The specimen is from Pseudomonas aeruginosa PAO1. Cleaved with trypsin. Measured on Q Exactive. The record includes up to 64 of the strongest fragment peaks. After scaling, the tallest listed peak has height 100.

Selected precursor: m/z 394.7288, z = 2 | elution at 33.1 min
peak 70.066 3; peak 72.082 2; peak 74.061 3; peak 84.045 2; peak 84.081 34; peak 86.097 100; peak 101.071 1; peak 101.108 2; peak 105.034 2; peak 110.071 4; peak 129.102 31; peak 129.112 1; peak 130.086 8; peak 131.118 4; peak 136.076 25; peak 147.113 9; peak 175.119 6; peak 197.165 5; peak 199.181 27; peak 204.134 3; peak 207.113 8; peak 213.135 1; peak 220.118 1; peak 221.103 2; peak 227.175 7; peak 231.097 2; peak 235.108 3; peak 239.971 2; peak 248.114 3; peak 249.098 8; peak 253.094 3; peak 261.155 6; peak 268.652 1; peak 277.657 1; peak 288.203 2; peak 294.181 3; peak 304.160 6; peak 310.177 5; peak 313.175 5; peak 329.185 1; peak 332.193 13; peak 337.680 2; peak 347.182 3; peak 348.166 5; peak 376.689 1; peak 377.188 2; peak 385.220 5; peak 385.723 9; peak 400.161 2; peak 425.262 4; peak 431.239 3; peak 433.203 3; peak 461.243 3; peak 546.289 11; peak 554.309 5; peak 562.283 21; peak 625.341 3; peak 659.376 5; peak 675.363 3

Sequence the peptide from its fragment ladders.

With m/z 394.7288 and charge 2+, the precursor has a neutral mass of 787.443 Da.

y series from the C-terminal end, starting value H2O + H+ (19.018):
y1 147.113: +128.095 = K
y2 204.134: +57.021 = G
y3 261.155: +57.021 = G
y4 332.193: +71.038 = A
y6 562.283: +230.090 = a gap that fits E + T, or M + V (order open)
y7 675.363: +113.080 = L/I
Gap from the last y ion to MH+: 113.09 = L/I

So far the sequence reads LL[230.090 Da]AGGK, with masses in place of the unread parts. I and L are not distinguished.

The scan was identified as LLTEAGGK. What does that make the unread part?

Gap 230.090 -> TE (230.090)
Whole peptide: calculated 787.444 Da, measured 787.443.

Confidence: confident
Ion assignments: 74.06 is T immonium; 84.05 is E-H2O immonium; 84.08 is K-NH3 immonium; 86.10 is L/I immonium; 101.11 is K immonium; 129.10 is y1-H2O; 130.09 is y1-NH3; 147.11 is y1; 199.18 is a2; 204.13 is y2; 227.18 is b2; 231.10 is int. TE; 261.16 is y3; 329.19 is y7-H2O++; 332.19 is y4; 385.72 is parent-H2O++; 562.28 is y6; 675.36 is y7